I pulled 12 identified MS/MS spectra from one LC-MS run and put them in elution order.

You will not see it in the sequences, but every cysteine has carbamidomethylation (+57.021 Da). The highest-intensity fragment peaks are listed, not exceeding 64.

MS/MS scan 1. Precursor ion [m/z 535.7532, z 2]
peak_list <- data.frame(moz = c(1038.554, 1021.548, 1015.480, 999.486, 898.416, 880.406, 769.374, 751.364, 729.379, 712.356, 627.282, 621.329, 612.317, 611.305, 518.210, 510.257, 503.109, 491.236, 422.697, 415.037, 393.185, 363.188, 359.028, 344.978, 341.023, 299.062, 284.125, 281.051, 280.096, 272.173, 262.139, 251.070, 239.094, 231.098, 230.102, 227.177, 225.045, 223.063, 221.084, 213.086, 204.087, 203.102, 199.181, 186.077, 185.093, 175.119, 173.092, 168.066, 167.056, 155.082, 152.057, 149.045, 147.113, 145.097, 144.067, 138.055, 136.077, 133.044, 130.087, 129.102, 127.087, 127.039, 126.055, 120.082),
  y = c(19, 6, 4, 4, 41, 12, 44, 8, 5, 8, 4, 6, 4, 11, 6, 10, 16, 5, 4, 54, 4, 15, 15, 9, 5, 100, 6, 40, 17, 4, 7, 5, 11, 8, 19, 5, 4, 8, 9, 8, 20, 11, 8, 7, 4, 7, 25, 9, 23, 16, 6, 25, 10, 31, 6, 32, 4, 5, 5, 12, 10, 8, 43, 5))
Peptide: ATEGTTFTDK
How sure: 0.99
Other possibilities: -
Annotation:
y7	769.374
y8	898.416
a2	145.097
b2	173.092
b2-H2O	155.082
y3	363.188
y8-H2O	880.406
y1-H2O	129.102
y5	611.305
y1	147.113
y4	510.257
y6	712.356
y7-H2O	751.364
y2	262.139
b3-H2O	284.125
y1-NH3	130.087
y9-H2O++	491.236
immonium F	120.082

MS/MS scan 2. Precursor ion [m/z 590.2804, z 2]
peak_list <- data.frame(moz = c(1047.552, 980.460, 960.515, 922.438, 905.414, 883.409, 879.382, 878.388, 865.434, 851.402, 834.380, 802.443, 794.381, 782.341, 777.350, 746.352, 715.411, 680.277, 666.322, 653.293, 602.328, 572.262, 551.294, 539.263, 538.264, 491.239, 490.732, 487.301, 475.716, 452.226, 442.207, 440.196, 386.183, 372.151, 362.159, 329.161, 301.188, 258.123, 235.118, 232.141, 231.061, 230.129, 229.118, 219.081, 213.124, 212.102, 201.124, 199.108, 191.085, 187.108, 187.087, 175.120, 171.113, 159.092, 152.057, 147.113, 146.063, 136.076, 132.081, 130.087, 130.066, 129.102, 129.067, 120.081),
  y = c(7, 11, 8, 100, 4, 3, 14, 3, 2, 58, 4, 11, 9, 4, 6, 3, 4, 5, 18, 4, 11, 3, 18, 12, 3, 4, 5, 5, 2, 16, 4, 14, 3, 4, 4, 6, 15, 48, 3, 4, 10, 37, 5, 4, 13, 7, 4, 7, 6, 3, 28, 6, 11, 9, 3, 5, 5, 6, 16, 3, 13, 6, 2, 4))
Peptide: AWAGQDVGYGR
How sure: 0.99
Other possibilities: -
Annotation:
y9	922.438
y8	851.402
b2	258.123
a2	230.129
y5	551.294
y6	666.322
y4	452.226
immonium W	159.092
y7	794.381
y1	175.120
y7-NH3	777.350
b3	329.161
immonium Y	136.076
y2	232.141
y9-NH3	905.414
int(AGQD)	372.151
y8-NH3	834.380
b4	386.183
int(AG)	129.067

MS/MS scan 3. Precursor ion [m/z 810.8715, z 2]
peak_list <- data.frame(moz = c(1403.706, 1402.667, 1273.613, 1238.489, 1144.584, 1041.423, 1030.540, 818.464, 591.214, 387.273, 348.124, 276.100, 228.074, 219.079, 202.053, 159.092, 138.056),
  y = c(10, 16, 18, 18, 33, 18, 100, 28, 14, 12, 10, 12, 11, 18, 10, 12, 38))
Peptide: AM(+15.99)EENPDTCAVLVR
How sure: 0.90
Other possibilities: -
Annotation:
y9	1030.540
y10	1144.584
y7	818.464
y11	1273.613
b2	219.079
y12	1402.667
b5	591.214
y3	387.273
b3	348.124

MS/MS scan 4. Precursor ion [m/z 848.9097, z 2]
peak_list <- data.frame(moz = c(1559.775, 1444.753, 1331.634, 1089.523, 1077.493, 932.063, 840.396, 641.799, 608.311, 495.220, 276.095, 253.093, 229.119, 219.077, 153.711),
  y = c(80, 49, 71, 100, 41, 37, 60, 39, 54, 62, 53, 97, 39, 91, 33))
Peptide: HDLELGEGQEVEVSR
How sure: 0.90
Other possibilities: -
Annotation:
y10	1089.523
b2	253.093
y14	1559.775
y12	1331.634
b4	495.220
parent-NH3++	840.396
b5	608.311
y13	1444.753
int(DL)	229.119

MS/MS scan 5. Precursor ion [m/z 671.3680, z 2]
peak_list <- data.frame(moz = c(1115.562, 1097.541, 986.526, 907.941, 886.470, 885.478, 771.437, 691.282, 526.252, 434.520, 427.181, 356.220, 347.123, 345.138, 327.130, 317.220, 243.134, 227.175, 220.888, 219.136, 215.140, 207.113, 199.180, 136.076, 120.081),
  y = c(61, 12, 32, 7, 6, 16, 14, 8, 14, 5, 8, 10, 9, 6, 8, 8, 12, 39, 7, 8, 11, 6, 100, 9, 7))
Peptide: IIETNVPEEAVK
How sure: 0.90
Other possibilities: -
Annotation:
a2	199.180
y10	1115.562
b2	227.175
y9	986.526
y8	885.478
y7	771.437
int(PEEAV)	526.252
y10-H2O	1097.541
int(IE)	243.134
int(IE-CO)	215.140
b3	356.220
y3	317.220

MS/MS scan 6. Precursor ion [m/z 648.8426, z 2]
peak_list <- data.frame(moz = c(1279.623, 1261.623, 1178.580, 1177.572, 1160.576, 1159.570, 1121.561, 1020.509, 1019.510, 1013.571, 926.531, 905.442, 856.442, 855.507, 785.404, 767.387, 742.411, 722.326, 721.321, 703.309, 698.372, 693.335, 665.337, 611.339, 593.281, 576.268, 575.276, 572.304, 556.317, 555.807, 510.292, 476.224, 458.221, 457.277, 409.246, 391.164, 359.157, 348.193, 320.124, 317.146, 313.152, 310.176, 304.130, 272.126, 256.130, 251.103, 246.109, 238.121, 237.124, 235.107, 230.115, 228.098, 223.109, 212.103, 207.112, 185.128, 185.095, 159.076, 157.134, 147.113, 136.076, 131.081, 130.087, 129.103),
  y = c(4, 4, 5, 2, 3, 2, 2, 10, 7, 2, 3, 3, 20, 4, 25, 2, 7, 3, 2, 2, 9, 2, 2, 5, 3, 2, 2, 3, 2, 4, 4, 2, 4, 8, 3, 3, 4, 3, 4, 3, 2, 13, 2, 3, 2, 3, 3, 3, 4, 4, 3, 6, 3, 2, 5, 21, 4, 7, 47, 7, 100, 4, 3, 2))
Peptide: ADPSALGIDPNVK
How sure: 0.90
Other possibilities: -
Annotation:
y4	457.277
y7	742.411
y1	147.113
a2	159.076
y11++	555.807
y5	572.304
y1-NH3	130.087
y9	926.531
a3	256.130
y10	1013.571
y1-H2O	129.103

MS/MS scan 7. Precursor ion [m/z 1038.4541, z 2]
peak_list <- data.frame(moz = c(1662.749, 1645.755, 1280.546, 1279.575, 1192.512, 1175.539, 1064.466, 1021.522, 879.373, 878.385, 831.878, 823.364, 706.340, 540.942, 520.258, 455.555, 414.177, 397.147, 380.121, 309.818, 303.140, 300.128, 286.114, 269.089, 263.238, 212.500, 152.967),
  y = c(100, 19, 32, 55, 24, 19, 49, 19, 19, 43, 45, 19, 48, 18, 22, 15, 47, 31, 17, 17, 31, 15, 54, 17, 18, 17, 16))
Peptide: NGNQPTGQSQWGDWCNVK
How sure: 0.90
Other possibilities: -
Annotation:
y14	1662.749
y10	1279.575
b3	286.114
y8	1064.466
y5	706.340
b4	414.177
y14++	831.878
y7	878.385
b4-NH3	397.147
y9	1192.512
y4	520.258
y14-NH3++	823.364
b3-NH3	269.089

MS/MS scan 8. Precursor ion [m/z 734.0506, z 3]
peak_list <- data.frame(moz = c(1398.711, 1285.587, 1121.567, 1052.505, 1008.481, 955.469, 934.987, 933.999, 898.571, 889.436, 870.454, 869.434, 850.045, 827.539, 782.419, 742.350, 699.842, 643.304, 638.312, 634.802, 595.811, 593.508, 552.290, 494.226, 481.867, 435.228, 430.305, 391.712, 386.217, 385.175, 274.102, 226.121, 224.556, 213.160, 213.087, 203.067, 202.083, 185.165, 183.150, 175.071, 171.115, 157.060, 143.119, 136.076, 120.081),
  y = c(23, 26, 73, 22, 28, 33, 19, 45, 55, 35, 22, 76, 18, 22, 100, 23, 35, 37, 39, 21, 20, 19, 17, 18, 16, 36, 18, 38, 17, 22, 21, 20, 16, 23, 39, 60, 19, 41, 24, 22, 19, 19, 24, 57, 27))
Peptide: GIYPYREELPISPEGNPLR
How sure: 0.90
Other possibilities: -
Annotation:
y7	782.419
b9	1121.567
immonium Y	136.076
y16++	933.999
y7++	391.712
y8++	435.228
b8	1008.481
a2	143.119
b2	171.115

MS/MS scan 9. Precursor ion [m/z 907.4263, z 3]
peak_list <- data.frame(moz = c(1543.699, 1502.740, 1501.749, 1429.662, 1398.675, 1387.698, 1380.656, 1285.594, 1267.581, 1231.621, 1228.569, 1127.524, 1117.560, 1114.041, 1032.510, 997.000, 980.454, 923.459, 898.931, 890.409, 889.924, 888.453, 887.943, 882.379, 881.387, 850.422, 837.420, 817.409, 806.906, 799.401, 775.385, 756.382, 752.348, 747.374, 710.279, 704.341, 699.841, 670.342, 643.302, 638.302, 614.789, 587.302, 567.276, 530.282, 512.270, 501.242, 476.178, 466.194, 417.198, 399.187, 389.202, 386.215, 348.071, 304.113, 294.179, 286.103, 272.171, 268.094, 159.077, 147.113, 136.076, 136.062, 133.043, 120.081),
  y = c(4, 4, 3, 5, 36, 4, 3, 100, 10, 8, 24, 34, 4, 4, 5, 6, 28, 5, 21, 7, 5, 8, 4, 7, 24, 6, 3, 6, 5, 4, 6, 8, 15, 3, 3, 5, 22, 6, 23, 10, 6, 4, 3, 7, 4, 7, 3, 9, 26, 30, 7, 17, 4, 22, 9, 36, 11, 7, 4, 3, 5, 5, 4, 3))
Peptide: TGDGYYAFATTANGVNTQIAHSADFK
How sure: 0.90
Other possibilities: -
Annotation:
y2	294.179
y8	888.453
y11	1231.621
y7	775.385
y19++	997.000
y20++	1032.510
y18++	923.459
immonium Y	136.076
y6	704.341
y21++	1114.041
y10	1117.560
y17++	887.943
y13	1387.698
b2	159.077
b5-H2O	476.178
y5	567.276
y14	1501.749
immonium F	120.081
y16++	837.420
b7-H2O	710.279
y1	147.113

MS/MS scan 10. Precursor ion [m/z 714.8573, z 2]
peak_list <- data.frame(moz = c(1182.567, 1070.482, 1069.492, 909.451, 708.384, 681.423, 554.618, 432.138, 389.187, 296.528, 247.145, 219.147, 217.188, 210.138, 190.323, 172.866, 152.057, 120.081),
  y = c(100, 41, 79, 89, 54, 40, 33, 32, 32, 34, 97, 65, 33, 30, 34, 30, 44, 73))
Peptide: VFLCSNWAYLR
How sure: 0.90
Other possibilities: -
Annotation:
y9	1182.567
b2	247.145
y7	909.451
y8	1069.492
immonium F	120.081
a2	219.147
y5	708.384

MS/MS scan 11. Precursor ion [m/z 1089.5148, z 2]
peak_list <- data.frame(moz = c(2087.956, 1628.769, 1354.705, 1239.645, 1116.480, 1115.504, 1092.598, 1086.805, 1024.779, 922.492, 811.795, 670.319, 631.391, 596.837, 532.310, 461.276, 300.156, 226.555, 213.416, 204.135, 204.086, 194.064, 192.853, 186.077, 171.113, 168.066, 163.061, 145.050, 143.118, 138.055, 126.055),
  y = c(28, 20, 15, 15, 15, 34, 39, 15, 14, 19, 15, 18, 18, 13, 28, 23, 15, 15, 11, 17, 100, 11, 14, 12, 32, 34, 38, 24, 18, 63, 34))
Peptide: AVEYSCNDFGLYQVASGLGK
How sure: 0.90
Other possibilities: -
Annotation:
y11	1092.598
b2	171.113
y6	532.310
y5	461.276
y15	1628.769
y9	922.492
a2	143.118
y2	204.135
b3	300.156
y13	1354.705

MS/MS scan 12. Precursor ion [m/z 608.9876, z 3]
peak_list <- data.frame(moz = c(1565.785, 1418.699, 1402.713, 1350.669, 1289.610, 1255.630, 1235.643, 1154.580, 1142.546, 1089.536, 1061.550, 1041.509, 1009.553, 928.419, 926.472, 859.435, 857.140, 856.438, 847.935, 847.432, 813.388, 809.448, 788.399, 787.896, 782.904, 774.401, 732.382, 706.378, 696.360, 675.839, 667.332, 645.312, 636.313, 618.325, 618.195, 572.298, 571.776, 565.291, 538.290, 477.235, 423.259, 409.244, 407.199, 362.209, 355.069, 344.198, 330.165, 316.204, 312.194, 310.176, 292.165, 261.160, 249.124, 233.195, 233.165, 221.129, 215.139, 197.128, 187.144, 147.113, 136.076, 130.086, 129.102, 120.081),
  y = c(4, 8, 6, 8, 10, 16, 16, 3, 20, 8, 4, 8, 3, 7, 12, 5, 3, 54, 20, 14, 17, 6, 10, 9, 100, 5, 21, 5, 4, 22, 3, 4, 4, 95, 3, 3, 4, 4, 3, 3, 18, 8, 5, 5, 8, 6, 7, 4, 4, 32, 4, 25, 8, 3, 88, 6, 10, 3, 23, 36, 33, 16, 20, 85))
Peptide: IFTIDPERFPADLYK
How sure: 0.99
Other possibilities: -
Annotation:
y13++	782.904
y10++	618.325
a2	233.165
immonium F	120.081
y14++	856.438
y1	147.113
immonium Y	136.076
y2	310.176
b2	261.160
int(TI-CO)	187.144
y11++	675.839
y12++	732.382
y14-H2O++ M+1	847.935
y1-H2O	129.102
y3	423.259
y10	1235.643
y1-NH3	130.086
y14-H2O++	847.432
int(TI)	215.139
int(FT)	249.124
y11	1350.669
int(TID)	330.165
b3-H2O	344.198
int(FT-CO)	221.129
b12	1402.713
y6	706.378
b3	362.209
y2-H2O	292.165
int(FTID)	477.235
y11-NH3++	667.332
y4	538.290
y8	1009.553
int(TI-H2O)	197.128

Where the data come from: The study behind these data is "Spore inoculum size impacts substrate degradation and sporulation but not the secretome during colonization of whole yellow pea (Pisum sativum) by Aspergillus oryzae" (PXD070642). The study covers Lathyrus oleraceus and Aspergillus oryzae RIB40. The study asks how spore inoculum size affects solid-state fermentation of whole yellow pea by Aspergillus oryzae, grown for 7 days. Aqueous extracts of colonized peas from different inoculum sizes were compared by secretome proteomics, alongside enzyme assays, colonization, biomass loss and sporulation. Aqueous extracts of colonized peas; SDC lysis, TCEP/CAA reduction-alkylation, Lys-C/trypsin digestion, C18 cleanup; nanoLC C18 85 min gradient, Orbitrap Exploris 480 DDA HCD, technical triplicates. Recorded for this sample: material: aqueous extract of colonized pea; time: 7 days; medium: whole yellow pea (solid-state fermentation). The digest was prepared with trypsin. Source instrument: Orbitrap Exploris 480.